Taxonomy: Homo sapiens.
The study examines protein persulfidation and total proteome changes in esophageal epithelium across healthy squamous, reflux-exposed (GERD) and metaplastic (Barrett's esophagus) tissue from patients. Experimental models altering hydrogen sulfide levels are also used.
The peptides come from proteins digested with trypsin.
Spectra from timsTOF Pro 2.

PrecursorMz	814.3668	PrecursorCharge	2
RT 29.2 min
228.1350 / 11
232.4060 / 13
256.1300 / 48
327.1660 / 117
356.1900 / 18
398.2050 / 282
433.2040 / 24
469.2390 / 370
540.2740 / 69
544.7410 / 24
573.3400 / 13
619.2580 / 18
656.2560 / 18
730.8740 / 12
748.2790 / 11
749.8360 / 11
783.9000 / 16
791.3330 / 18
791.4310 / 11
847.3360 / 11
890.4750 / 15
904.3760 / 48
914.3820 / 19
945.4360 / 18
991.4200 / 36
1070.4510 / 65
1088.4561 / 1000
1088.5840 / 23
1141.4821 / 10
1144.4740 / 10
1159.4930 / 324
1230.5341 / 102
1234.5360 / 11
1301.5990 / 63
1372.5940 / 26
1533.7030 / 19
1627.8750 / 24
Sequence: [+42.0106]-AAAAAAAPSGGGGGGEEER (99%)
Mods: acetylation on the N-terminus | Molecular formula: C64H102N22O28 | Theoretical neutral mass: 1626.7234 Da | Precursor mass error: -2.7 ppm | Share of listed intensity explained: 88% | Bond coverage: 9 of 18 | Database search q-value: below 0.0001 | Precursor neutral mass: 1626.719 Da | Stretches of unproven order: A1-A3, G15-E16, E17-R19
Ion assignments: 433.2040 = y3 | 619.2580 = y5 | 904.3760 = y10 | 991.4200 = y11 | 1088.4561 = y12 | 544.7410 = y12^2+ | 1159.4930 = y13 | 1230.5341 = y14 | 1372.5940 = y16 | 256.1300 = b3 | 327.1660 = b4 | 398.2050 = b5 | 469.2390 = b6 | 540.2740 = b7 | 1070.4510 = y12-18 | 1141.4821 = y13-18 | 228.1350 = a3